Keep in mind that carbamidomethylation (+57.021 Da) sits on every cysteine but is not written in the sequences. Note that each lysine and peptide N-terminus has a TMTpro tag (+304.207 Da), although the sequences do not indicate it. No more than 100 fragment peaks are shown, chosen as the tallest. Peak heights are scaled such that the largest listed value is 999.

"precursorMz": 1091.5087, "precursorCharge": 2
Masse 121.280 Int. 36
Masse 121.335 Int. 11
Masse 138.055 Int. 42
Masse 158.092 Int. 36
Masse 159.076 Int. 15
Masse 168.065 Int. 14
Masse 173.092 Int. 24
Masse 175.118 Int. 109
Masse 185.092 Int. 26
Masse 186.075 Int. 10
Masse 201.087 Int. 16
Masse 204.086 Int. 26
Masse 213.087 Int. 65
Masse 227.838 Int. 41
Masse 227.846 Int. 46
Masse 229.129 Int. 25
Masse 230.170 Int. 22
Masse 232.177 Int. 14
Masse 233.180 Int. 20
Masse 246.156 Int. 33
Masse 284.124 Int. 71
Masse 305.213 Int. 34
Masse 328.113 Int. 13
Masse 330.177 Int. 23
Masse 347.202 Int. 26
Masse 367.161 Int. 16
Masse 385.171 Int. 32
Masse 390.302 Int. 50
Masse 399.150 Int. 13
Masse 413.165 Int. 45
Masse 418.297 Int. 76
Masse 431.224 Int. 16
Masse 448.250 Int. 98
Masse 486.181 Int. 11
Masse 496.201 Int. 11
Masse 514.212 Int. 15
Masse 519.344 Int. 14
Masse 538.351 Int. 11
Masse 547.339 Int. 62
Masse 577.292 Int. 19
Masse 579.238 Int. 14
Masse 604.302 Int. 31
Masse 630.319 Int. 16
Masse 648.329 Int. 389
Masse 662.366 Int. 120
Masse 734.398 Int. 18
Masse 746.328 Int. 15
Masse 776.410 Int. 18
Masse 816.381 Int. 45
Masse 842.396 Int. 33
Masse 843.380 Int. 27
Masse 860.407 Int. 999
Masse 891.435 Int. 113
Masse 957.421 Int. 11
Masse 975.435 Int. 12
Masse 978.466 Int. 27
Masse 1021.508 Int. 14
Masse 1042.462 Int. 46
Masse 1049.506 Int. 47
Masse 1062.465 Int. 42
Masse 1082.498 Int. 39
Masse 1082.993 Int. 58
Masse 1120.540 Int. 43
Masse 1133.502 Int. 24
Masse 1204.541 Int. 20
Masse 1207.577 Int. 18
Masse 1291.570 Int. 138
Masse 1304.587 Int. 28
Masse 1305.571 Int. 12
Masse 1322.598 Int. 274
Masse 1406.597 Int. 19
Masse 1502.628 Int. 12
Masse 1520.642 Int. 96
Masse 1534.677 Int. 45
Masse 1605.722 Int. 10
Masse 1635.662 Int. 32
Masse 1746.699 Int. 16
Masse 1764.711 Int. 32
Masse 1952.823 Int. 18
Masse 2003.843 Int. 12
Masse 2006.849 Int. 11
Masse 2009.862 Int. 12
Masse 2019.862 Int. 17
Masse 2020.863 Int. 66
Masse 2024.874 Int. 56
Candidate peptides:
* LEDNDSAASDPDAETTAR - confident
Calculated monoisotopic mass: 2180.9994 Da | Share of listed intensity explained: 84% | Bond coverage: 16 of 17 | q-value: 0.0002 | Protein match: Centrosomal protein of 41 kDa (CEP41, Q9BYV8) | Species: Homo sapiens
Explained peaks:
175.118 → y1 +R
246.156 → y2 +A
347.202 → y3 +T
448.250 → y4 +T
577.292 → y5 +E
648.329 → y6 +A
860.407 → y8 +PD
975.435 → y9 +D
1062.465 → y10 +S
1133.502 → y11 +A
1204.541 → y12 +A
1291.570 → y13 +S
1406.597 → y14 +D
1520.642 → y15 +N
1635.662 → y16 +D
1764.711 → y17 +E
418.297 → b1 +L
547.339 → b2 +E
662.366 → b3 +D
776.410 → b4 +N
891.435 → b5 +D
978.466 → b6 +S
1049.506 → b7 +A
1120.540 → b8 +A
1207.577 → b9 +S
1322.598 → b10 +D
1534.677 → b12 +PD
1605.722 → b13 +A
158.092 → y1-17
229.129 → y2-17
330.177 → y3-17
431.224 → y4-17
630.319 → y6-18
746.328 → y7-17
842.396 → y8-18
843.380 → y8-17
957.421 → y9-18
1502.628 → y15-18
1746.699 → y17-18
1304.587 → b10-18
1305.571 → b10-17
390.302 → a1
519.344 → a2
1021.508 → a7
1082.498 → precursor-18(2+)
1082.993 → precursor-17(2+)
159.076 → internal SA
173.092 → internal TA
185.092 → internal DP-28
201.087 → internal AE
213.087 → internal DP
284.124 → internal PDA
328.113 → internal DPD
399.150 → internal DPDA
413.165 → internal PDAE
514.212 → internal PDAET
305.213 → intact tag

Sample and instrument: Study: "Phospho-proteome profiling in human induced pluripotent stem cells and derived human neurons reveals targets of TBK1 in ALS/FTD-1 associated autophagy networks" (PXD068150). The sample derives from Homo sapiens. Experimental condition: method: TMTpro 18-plex, Orbitrap HCD MS2. The protease here was trypsin. How were the ions fragmented? By HCD.